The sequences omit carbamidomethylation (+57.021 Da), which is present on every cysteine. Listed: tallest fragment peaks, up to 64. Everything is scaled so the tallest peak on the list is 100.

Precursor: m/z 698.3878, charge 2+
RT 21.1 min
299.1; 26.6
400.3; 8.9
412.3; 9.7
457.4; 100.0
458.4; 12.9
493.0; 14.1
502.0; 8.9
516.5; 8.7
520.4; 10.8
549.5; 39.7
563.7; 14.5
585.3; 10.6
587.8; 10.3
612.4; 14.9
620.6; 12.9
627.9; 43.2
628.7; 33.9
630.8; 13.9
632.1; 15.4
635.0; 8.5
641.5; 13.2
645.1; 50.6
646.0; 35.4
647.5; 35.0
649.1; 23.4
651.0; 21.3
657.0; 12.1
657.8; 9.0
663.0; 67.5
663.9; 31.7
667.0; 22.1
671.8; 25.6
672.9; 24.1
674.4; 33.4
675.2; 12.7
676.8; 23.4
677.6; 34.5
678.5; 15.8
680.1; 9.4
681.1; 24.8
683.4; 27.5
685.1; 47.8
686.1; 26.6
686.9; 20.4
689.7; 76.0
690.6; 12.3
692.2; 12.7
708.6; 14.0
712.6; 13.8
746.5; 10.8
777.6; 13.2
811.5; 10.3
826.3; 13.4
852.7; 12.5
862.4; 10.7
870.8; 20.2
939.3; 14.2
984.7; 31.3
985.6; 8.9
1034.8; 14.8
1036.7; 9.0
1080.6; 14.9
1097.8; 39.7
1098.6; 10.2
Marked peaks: b3 at 299.1 | b4 at 412.3 | y4 at 457.4 | y4 M+1 at 458.4 | y9²⁺ at 493.0 | y10²⁺ at 549.5 | y5 at 585.3 | y12²⁺ at 641.5 | prec-H2O²⁺ at 689.7 | b8 at 811.5 | y8 at 870.8 | y9 at 984.7 | y9 M+1 at 985.6 | b10 at 1036.7 | y10 at 1097.8
Sequence: NAIINGDLKPGQR [0.99]
PTMs: none; Monoisotopic mass: 1394.7630 Da; Bonds covered: 7 of 12; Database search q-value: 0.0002; Measured neutral mass: 1394.761 Da; Order not shown by the fragments: A2-I3, G6-L8, G11-R13

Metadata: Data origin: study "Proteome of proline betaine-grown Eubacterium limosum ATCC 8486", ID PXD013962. Organism: Eubacterium limosum. Proteins were proteolysed with trypsin. Run on Orbitrap Fusion. Fragment m/z values are accurate only to about 0.5.